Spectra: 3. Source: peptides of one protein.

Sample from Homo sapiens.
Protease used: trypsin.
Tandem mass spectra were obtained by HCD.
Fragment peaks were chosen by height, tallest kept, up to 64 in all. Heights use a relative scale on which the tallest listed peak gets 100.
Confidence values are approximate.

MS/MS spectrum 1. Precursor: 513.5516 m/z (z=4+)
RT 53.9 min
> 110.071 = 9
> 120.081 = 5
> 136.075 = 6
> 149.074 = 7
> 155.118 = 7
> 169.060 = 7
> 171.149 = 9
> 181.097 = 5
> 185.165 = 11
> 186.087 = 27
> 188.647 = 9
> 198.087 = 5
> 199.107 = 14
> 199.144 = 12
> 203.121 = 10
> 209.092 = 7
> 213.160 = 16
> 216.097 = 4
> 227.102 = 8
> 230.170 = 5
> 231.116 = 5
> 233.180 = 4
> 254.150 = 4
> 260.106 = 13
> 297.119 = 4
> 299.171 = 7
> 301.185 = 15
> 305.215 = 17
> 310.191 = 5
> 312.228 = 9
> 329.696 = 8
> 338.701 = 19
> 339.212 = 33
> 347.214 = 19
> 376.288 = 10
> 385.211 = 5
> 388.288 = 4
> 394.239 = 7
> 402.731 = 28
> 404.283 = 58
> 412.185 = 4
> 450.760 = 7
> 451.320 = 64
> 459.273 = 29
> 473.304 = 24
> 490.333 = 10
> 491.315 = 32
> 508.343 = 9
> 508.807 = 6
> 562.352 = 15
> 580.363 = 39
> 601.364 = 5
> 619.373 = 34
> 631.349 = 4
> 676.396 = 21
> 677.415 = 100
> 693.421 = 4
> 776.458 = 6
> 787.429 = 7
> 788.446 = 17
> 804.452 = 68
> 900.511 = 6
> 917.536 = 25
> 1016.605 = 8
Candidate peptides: {"(tmtpro)-VSQGQLVVMQPEK(tmtpro)": "99%"}
Fragment ions:
m/z 677.42: y3
m/z 804.45: b5
m/z 451.32: y1
m/z 404.28: b1
m/z 580.36: y2
m/z 619.37: b3
m/z 339.21: y3^2+
m/z 491.32: b2
m/z 186.09: int QG
m/z 917.54: b6
m/z 473.30: b2-H2O
m/z 676.40: b4
m/z 788.45: y4-NH3
m/z 305.22: tag ion
m/z 213.16: int LV
m/z 562.35: y2-H2O
m/z 199.11: int PE-CO
m/z 260.11: int MQ
m/z 199.14: int VV
m/z 185.17: int LV-CO
m/z 203.12: int VM-CO
m/z 376.29: a1
m/z 171.15: int VV-CO
m/z 312.23: int LVV
m/z 1016.61: b7
m/z 227.10: int PE
m/z 209.09: int PE-H2O
m/z 299.17: int GQL
m/z 787.43: b5-NH3
m/z 394.24: y4-H2O^2+
m/z 900.51: b6-NH3
m/z 776.46: a5
m/z 231.12: int VM
m/z 601.36: b3-H2O
m/z 198.09: int SQ-H2O
m/z 216.10: int SQ

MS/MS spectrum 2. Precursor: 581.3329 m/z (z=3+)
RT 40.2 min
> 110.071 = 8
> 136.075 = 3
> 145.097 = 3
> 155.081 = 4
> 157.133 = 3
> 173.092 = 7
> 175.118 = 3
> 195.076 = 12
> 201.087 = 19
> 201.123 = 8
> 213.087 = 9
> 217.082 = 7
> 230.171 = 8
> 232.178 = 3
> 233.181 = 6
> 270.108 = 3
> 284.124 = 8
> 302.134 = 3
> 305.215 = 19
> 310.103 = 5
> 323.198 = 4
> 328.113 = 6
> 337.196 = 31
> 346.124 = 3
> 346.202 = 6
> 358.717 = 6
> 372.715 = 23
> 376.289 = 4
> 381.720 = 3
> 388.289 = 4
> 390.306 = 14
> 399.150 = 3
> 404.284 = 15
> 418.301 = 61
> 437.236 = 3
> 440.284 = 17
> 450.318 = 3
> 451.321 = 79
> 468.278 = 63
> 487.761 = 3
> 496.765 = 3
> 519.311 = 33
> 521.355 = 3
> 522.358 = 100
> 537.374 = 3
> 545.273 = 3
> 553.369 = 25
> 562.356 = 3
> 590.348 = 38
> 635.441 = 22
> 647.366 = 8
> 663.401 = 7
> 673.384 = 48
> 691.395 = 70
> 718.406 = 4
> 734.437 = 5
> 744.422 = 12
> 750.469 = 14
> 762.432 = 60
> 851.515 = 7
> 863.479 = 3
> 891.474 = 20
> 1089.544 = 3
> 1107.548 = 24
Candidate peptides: {"(tmtpro)-VDATAETDLAK(tmtpro)": "99%"}
Fragment ions:
m/z 522.36: y2
m/z 451.32: y1
m/z 691.40: b4
m/z 762.43: b5
m/z 673.38: b4-H2O
m/z 590.35: b3
m/z 519.31: b2
m/z 1107.55: b8
m/z 635.44: y3
m/z 891.47: b6
m/z 305.22: tag ion
m/z 201.09: int AE
m/z 404.28: b1
m/z 750.47: y4
m/z 744.42: b5-H2O
m/z 284.12: int TAE-H2O
m/z 217.08: int TD
m/z 663.40: a4
m/z 173.09: int AT
m/z 851.52: y5
m/z 328.11: int ETD-H2O
m/z 734.44: a5
m/z 155.08: int AT-H2O
m/z 376.29: a1
m/z 302.13: int TAE
m/z 346.12: int ETD
m/z 562.36: a3
m/z 863.48: a6
m/z 1089.54: b8-H2O
m/z 145.10: int AT-CO

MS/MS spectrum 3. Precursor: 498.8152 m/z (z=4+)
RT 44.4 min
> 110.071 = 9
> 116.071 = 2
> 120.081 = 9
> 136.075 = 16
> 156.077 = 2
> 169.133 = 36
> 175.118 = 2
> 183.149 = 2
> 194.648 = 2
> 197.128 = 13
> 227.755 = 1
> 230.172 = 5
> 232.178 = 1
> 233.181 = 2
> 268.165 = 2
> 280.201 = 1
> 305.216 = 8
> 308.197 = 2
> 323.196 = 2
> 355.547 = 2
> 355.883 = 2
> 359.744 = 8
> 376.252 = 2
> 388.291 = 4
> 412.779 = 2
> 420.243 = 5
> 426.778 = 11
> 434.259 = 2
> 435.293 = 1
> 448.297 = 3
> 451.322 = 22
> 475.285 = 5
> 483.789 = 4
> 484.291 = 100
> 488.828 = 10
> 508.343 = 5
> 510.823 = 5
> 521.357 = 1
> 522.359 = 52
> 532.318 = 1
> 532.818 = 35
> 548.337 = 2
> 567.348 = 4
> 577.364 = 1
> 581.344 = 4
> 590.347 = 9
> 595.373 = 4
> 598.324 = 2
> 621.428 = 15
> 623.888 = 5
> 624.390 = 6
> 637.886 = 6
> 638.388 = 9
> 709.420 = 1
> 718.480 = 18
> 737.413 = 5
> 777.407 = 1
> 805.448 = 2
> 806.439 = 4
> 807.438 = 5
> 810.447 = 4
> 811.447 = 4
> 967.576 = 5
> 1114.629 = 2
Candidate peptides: {"(tmtpro)-DK(tmtpro)DPPIPVAK(tmtpro)": "99%"}
Fragment ions:
m/z 484.29: b3^2+
m/z 522.36: y2
m/z 169.13: int PV-CO
m/z 532.82: b4^2+
m/z 451.32: y1
m/z 718.48: y4
m/z 621.43: y3
m/z 197.13: int PV
m/z 426.78: b2^2+
m/z 638.39: b6^2+ 13C
m/z 305.22: tag ion
m/z 359.74: y4^2+
m/z 637.89: b6^2+
m/z 420.24: b1
m/z 475.29: b3-H2O^2+
m/z 967.58: b3
m/z 581.34: b5^2+
m/z 268.17: int PVA
m/z 308.20: int PPI
m/z 548.34: int K(tmtpro)D

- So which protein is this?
  Protein disulfide-isomerase A4 (PDIA4, P13667).

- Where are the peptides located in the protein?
  DKDPPIPVAK (110-119), VDATAETDLAK (235-245), VSQGQLVVMQPEK (350-362).

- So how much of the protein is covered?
  Residue count: 34 covered of 645 total (5%).